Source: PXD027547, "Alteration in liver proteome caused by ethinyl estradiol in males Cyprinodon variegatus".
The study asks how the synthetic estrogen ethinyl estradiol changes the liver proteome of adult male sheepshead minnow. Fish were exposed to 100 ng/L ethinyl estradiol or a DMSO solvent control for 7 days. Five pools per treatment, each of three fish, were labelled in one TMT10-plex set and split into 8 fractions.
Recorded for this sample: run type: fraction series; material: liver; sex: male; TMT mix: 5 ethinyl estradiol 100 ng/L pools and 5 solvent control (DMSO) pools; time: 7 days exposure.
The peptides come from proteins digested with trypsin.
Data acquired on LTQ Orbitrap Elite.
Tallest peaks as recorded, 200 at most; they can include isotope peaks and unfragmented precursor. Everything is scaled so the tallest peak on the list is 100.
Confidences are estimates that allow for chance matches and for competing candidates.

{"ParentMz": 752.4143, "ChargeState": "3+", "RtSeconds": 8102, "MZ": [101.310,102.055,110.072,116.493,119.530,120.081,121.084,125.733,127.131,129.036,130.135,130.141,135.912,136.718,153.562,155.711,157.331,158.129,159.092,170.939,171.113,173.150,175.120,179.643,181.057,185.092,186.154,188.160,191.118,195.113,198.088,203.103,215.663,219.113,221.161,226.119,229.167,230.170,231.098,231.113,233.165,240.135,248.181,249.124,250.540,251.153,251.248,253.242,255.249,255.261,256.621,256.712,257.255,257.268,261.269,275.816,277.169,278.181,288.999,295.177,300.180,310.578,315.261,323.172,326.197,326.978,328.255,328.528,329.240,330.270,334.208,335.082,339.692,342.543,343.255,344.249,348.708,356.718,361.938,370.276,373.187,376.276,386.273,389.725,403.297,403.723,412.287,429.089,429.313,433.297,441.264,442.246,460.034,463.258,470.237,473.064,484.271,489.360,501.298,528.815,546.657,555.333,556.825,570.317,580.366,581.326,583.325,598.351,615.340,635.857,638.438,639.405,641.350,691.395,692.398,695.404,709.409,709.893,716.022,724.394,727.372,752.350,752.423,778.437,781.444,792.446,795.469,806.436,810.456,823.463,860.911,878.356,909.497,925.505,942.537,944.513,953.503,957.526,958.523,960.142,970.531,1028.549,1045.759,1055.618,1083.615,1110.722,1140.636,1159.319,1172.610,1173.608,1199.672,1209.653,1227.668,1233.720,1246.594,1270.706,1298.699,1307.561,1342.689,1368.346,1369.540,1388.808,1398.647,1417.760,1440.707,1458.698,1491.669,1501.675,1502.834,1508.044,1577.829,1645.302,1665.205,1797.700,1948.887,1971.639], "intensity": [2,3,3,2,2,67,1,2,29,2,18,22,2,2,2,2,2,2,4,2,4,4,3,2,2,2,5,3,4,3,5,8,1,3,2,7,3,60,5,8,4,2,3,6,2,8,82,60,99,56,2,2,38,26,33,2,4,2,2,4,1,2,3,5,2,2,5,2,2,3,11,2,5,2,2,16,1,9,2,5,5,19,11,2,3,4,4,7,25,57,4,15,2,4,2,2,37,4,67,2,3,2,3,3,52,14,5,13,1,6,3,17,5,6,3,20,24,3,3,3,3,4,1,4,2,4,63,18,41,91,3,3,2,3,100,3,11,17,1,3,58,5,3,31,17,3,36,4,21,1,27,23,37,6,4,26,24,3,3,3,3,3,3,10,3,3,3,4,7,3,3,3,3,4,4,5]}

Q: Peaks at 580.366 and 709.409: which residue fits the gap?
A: Delta = 129.043; match: glutamate (E) (residue mass 129.043).

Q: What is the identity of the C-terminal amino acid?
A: It is lysine (K).

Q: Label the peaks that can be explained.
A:
- y1, 376.276
- y2, 433.297
- y3, 580.366
- y4, 709.409
- y5, 810.456
- y6, 957.526
- y9, 1172.610
- b1, 386.273
- b2, 501.298
- b2^2, 251.153
- b3, 598.351
- b4, 695.404
- b5, 823.463
- b6, 970.531
- b7, 1083.615
- b8, 1140.636
- b9, 1227.668
- b10, 1298.699
- y4-H2O, 691.395
- y5-H2O, 792.446
- b2-NH3, 484.271
- b3-NH3, 581.326
- b4-NH3^2, 339.692
- b5-NH3, 806.436
- b5-NH3^2, 403.723
- b6-NH3, 953.503
- b9-H2O, 1209.653
- a5, 795.469
- a6, 942.537
- a7, 1055.618
- a9, 1199.672
- a10, 1270.706
- internal IG, 171.113
- internal AF-CO, 191.118
- internal PP, 195.113
- internal TE-CO, 203.103
- internal AF, 219.113
- internal PQ, 226.119
- internal TE, 231.098
- internal FT-H2O, 231.113
- internal FT, 249.124
- internal PPQ, 323.172
- internal PQF, 373.187
- internal PPQF, 470.237
- internal PPQFI, 583.325
- immonium E, 102.055
- immonium F, 120.081
- cleaved tag, 230.170
- tag reporter, 127.131
- tag reporter, 130.135
- tag reporter, 130.141
- immonium F M+1, 121.084
- y4-H2O M+1, 692.398
- y6 M+1, 958.523
- y9 M+1, 1173.608

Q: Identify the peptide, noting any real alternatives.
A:
* [TMT6plex]-RDPPQFIGSAFTEFGK[TMT6plex] (confidence 99%)

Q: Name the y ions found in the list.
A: y1, y2, y3, y4, y5, y6 and y9.